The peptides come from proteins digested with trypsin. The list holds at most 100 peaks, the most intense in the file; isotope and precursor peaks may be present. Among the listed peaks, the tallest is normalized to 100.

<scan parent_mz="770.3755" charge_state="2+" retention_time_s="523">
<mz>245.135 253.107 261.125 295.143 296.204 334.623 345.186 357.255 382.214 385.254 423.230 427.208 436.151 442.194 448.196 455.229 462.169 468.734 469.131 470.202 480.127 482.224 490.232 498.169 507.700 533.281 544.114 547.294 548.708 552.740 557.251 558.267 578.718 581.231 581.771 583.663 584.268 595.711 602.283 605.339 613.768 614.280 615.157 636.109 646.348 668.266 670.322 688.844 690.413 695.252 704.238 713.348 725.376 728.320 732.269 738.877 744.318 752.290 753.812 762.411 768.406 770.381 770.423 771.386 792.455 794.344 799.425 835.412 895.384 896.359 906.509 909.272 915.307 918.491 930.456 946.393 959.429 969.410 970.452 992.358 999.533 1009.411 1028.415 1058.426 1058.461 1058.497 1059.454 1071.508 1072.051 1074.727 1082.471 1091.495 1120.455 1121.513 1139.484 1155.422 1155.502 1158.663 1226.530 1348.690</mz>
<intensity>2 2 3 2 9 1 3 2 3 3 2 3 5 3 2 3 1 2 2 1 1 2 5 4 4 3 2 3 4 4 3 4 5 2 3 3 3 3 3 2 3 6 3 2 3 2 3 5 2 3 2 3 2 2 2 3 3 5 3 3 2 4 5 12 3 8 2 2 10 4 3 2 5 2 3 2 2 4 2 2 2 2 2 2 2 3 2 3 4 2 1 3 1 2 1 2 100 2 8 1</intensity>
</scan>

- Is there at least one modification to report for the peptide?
  Yep: oxidation on M10.

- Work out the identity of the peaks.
  448.20 -> y7++, 490.23 -> internal PYTQ, 581.77 -> y10-CH4SO++, 602.28 -> y5-CH4SO, 613.77 -> y10++, 670.32 -> y11++, 752.29 -> internal PYTQDM(ox), 794.34 -> y6, 895.38 -> y7, 1058.46 -> y8, 1155.50 -> y9, 1226.53 -> y10

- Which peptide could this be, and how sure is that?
  ISLAPYTQDM(ox)QEK - confident, 99%

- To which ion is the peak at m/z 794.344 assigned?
  The peak at m/z 794.344 is assigned to y6, which represents the last 6 residues (QDMQEK), charge 1+.

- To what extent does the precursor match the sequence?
  +5.1 ppm, based on a calculated m/z of 770.3716.

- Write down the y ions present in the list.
  y6, y7, y8, y9, y10 and y11.

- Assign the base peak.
  The annotation at m/z 1155.502 is y9, which stands for the last 9 residues (PYTQDMQEK), charge 1+.